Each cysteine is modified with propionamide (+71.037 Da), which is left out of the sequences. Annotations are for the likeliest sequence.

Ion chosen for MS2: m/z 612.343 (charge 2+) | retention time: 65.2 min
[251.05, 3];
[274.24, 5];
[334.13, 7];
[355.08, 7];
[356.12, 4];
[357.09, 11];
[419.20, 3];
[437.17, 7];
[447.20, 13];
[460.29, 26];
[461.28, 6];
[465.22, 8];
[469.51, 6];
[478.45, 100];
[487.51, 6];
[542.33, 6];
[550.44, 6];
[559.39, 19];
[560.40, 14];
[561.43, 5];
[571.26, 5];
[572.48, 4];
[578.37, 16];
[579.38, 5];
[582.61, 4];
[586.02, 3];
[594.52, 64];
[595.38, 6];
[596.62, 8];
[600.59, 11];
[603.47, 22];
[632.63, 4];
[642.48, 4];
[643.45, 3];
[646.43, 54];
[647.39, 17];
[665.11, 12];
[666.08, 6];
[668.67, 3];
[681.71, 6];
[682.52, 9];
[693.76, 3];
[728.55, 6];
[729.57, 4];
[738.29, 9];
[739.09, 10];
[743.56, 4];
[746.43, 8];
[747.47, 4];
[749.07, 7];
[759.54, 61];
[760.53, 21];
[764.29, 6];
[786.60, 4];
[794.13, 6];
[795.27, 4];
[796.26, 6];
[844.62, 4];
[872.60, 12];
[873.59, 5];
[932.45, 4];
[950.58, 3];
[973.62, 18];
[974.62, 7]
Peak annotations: y2 +VR (274.24) | y3 +W (460.29) | y4 +V (559.39) | y5 +S (646.43) | y6 +L (759.54) | y7 +I (872.60) | y8 +T (973.62) | b4 (465.22) | b5 +L (578.37) | b8 +SVW (950.58) | y4-NH3 (542.33) | y8-H2O 2+ (478.45) | b3-H2O (334.13) | b4-H2O (447.20) | b7-H2O (746.43) | b8-H2O (932.45) | p-H2O 2+ (603.47) | y3 M+1 (461.28) | b5 M+1 (579.38) | b7-H2O M+1 (747.47) | y6 M+1 (760.53) | y7 M+1 (873.59) | y8 M+1 (974.62)
ID: YSTILSVWVR
Est. probability: 0.99
Mods: none
Molecular formula: C58H90N14O15
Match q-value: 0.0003
Observed mass: 1222.671 Da
Order not fixed by the main ion series: Y1-S2, V9-R10

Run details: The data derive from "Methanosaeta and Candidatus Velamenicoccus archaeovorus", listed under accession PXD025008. The sample was digested using trypsin. Setup: LTQ Orbitrap Velos, CID. Low-resolution MS/MS; allow 0.5 m/z on fragment masses.